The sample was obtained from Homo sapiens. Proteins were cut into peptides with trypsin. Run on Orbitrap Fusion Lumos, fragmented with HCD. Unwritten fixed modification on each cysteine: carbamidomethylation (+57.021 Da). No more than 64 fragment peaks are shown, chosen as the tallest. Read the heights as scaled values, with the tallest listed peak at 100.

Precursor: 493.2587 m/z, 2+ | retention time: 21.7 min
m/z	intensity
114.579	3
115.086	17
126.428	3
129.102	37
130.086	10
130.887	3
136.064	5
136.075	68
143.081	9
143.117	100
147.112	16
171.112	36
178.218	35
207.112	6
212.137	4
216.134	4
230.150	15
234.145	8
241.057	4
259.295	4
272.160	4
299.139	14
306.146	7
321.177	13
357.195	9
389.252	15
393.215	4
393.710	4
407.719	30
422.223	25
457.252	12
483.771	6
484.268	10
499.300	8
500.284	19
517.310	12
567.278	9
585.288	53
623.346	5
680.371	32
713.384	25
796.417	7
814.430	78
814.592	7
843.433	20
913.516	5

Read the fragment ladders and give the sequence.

Precursor record: m/z 493.2587 | charge 2+ | neutral mass 984.503 Da.

y series read C-terminus first; origin at water plus a proton (19.018):
y1 147.112: +128.094 = K
y 389.252: +242.140 = a gap that could be E + L/I, or K + N
y 517.310: +128.058 = Q
y 680.371: +163.061 = Y
y 843.433: +163.062 = Y
Remainder from the last y ion to MH+: 142.08 = maybe A + A

b series, reading in from the N-terminus, initial value a proton (1.007):
b2 143.081: +142.074 = maybe A + A
b3 306.146: +163.065 = Y

Combined: (142.074 Da)YYQ(242.140 Da)K. These steps give only the mass of each gap.

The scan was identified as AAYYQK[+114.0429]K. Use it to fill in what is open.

142.074 Da is AA, whose residues add up to 142.074.
242.140 Da is K[+114.0429], whose residues add up to 242.138.
The peptide's calculated mass is 984.503 Da.

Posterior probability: 0.99
Marked peaks: [(115.086, "a2"), (129.102, "y1-H2O"), (130.086, "y1-NH3"), (136.075, "imm Y"), (143.081, "b2"), (147.112, "y1"), (306.146, "b3"), (389.252, "y2"), (422.223, "y5²⁺"), (499.300, "y3-H2O"), (500.284, "y3-NH3"), (517.310, "y3"), (680.371, "y4"), (843.433, "y5")]
Probably mixed in: AVTKYTSSK/2 at m/z 492.77, with b2 171.112, y2 234.145, b3 272.160, y3 321.177, y5 585.288, y6 713.384, y7 814.430